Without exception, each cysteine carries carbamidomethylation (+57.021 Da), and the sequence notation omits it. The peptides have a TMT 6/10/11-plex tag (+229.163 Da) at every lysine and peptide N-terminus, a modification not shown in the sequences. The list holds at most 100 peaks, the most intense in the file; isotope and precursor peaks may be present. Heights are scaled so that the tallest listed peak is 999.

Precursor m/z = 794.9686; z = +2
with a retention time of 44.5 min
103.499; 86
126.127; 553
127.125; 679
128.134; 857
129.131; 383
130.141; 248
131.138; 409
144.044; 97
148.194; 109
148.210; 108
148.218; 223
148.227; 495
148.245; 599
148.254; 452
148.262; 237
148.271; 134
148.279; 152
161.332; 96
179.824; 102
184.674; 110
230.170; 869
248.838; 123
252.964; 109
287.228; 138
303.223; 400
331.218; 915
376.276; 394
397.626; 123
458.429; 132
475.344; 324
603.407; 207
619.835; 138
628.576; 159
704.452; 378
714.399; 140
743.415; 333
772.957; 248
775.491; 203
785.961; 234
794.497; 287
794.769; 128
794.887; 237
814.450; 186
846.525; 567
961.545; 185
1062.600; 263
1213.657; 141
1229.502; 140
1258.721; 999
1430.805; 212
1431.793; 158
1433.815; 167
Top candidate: TPVTDAATGAVK (99%)
Calculated monoisotopic mass: 1587.9238 Da
Explained intensity: 63%
Cleavages seen: 9 of 11
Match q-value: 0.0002
Protein: Very long-chain specific acyl-CoA dehydrogenase, mitochondrial (ACADVL, A0ABI7XNW4)
Protein positions: 265-276
Protein's organism: Felis catus
Measured neutral mass: 1587.923 Da
Order not shown by the fragments: P2-V3, G9-A10
Labelled peaks:
1258.721 → y(11)
331.218 → b(1)
230.170 → whole tag
128.134 → reporter
127.125 → reporter
846.525 → y(7)
126.127 → reporter
131.138 → reporter
303.223 → a(1)
376.276 → y(1)
129.131 → reporter
704.452 → y(5)
743.415 → b(5)
475.344 → y(2)
1062.600 → y(9)
130.141 → reporter
785.961 → precursor-H2O++
603.407 → y(4)
775.491 → y(6)
814.450 → b(6)
961.545 → y(8)
1213.657 → b(11)

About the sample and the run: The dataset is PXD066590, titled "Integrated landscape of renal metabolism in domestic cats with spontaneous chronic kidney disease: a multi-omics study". The biological material was derived from Felis catus. Sample details: material: kidney medulla. The protease used was trypsin. Mass spectrometer: Orbitrap Fusion Lumos.